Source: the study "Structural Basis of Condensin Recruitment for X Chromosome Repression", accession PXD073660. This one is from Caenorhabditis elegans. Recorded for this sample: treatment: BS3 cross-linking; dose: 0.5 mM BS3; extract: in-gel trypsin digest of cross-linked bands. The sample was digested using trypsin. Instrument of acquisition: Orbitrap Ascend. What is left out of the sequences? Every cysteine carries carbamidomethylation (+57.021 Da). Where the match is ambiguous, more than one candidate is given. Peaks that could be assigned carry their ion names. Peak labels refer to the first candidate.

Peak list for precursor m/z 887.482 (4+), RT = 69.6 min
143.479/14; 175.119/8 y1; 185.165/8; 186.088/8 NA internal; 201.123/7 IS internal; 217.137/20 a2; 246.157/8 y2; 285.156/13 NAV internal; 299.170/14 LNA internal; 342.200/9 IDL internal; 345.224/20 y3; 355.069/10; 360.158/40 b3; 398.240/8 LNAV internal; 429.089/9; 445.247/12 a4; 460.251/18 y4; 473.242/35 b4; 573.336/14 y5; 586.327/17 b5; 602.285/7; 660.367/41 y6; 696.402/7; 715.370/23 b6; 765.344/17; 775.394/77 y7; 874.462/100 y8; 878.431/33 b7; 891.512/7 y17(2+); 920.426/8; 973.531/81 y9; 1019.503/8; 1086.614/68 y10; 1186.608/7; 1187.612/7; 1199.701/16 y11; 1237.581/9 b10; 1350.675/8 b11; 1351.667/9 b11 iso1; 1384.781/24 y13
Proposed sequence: MIDLIEYPDFISNTILNAVGQILVVDSLDVAR
Estimated confidence: 90%
Close rivals: none
Mods: none
Molecular formula: C160H260N38O50S
Monoisotopic mass: 3545.8691 Da
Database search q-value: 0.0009
Neutral mass: 3545.899 Da